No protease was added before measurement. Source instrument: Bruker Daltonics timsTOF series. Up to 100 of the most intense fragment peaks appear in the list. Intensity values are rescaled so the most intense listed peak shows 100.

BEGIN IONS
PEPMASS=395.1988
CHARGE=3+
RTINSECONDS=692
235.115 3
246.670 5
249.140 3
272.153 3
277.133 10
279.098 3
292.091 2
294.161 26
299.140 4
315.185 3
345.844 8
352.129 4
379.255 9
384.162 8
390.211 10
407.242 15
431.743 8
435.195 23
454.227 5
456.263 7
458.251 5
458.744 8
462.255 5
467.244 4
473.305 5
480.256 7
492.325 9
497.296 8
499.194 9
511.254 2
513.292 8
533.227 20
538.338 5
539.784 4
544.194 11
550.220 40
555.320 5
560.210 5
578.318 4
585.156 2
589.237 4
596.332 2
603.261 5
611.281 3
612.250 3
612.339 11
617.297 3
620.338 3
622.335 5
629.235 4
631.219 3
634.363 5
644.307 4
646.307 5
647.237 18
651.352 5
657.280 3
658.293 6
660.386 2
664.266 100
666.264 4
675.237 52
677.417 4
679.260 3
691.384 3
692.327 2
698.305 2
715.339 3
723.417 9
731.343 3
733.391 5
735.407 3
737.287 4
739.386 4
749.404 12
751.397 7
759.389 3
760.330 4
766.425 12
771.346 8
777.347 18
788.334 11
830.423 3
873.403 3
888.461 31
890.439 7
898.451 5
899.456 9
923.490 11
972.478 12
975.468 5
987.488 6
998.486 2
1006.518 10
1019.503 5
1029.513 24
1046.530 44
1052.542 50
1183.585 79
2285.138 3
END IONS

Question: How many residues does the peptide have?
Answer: 9 residues.

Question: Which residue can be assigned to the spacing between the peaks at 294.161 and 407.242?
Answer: The interval measures 113.081 and matches leucine or isoleucine (L/I), residue mass 113.084.

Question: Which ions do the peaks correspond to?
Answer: {"279.098": "y2 +EM", "435.195": "y3 +R", "550.220": "y4 +D", "664.266": "y5 +N", "777.347": "y6 +I", "890.439": "y7 +I", "1046.530": "y8 +R", "294.161": "b2 +HR", "407.242": "b3 +I", "634.363": "b5 +IN", "749.404": "b6 +D", "647.237": "y5-NH3", "760.330": "y6-NH3", "873.403": "y7-NH3", "1029.513": "y8-NH3", "277.133": "b2-NH3", "390.211": "b3-NH3", "888.461": "b7-NH3", "379.255": "a3", "1183.585": "parent"}

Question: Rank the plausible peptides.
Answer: {"HRIINDREM": "firm, 99%"}

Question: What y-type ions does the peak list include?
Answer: y2, y3, y4, y5, y6, y7 and y8.

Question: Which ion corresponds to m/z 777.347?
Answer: You are looking at y6 at m/z 777.347, which corresponds to the last 6 residues (INDREM), charge 1+.